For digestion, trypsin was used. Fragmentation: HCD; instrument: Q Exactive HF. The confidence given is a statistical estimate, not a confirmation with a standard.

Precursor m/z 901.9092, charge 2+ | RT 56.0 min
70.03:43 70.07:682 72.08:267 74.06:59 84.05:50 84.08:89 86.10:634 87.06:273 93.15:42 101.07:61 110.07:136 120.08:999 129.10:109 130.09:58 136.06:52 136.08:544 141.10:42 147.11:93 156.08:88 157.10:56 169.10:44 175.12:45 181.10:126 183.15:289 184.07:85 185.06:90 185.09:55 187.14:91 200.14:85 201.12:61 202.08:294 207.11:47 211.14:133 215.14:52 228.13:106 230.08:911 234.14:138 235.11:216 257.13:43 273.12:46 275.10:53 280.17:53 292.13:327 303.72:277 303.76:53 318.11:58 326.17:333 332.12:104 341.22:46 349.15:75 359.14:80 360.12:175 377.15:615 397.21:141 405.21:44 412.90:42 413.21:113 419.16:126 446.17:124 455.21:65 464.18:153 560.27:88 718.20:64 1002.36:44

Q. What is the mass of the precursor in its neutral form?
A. 1801.804 Da, the result of (m/z minus 1.00728) times 2.

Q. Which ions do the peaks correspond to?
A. 147.11: y1 +K, 234.14: y2 +S, 397.21: y3 +Y, 560.27: y4 +Y, 230.08: b2 +ND, 377.15: b3 +F, 464.18: b4 +S, 129.10: y1-H2O, 130.09: y1-NH3, 359.14: b3-H2O, 360.12: b3-NH3, 446.17: b4-H2O, 87.06: a1, 202.08: a2, 349.15: a3, 157.10: internal SP-CO, 183.15: internal PI-CO, 185.09: internal SP, 207.11: internal FS-CO, 211.14: internal PI, 235.11: internal FS, 326.17: internal PID, 413.21: internal SPID, 455.21: internal PDLE, 70.07: imm. P, 84.05: imm. E-H2O, 84.08: imm. K-NH3, 86.10: imm. L/I, 120.08: imm. F, 136.08: imm. Y

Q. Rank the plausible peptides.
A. NDFSPIDPDLEYYSK (prob. 99%)